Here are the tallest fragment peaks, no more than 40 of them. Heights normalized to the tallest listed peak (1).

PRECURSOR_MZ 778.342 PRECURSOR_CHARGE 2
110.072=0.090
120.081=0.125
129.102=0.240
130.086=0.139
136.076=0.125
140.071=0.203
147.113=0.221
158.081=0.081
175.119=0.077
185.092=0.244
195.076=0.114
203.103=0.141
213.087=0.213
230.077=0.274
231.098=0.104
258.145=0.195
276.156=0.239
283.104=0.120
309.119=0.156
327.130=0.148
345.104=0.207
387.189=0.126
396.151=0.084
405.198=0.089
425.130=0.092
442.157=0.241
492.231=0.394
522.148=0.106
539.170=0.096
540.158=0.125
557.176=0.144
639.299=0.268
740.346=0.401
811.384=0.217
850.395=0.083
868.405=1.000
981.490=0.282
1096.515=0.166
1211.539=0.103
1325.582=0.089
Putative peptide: ETNDDLGATFSEEK
P(correct): 99%
Theoretical neutral mass: 1554.6686 Da
Explained intensity: 75%
Backbone bonds with an ion: 12 of 13
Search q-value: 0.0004
Source protein: Uncharacterized protein LOC118280950 (LOC118280950, A0A9R0E163)
Organism: Spodoptera frugiperda
Neutral mass: 1554.669 Da
Residues the ladder does not order: E1-T2
Ion assignments: imm(F) 120.081 | y1-H2O 129.102 | y1-NH3 130.086 | y1 147.113 | a2 203.103 | b2-H2O 213.087 | ND internal 230.077 | b2 231.098 | y2-H2O 258.145 | y2 276.156 | b3-H2O 327.130 | NDD internal 345.104 | y3-H2O 387.189 | y3 405.198 | b4-H2O 442.157 | y4 492.231 | y5 639.299 | y6 740.346 | y7 811.384 | y8-H2O 850.395 | y8 868.405 | y9 981.490 | y10 1096.515 | y11 1211.539 | y12 1325.582

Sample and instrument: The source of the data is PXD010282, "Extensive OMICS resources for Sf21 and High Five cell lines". The study covers Spodoptera frugiperda and Trichoplusia ni. Sample details: strain: Sf21; material: cells; extract: tryptic peptides, high pH reversed-phase prefractionated; method: MaxQuant Andromeda peak list, HCD FTMS. The peptides result from digestion with trypsin. These are deconvoluted peaks, so an ion of higher charge, the precursor included, can appear at its 1+ m/z.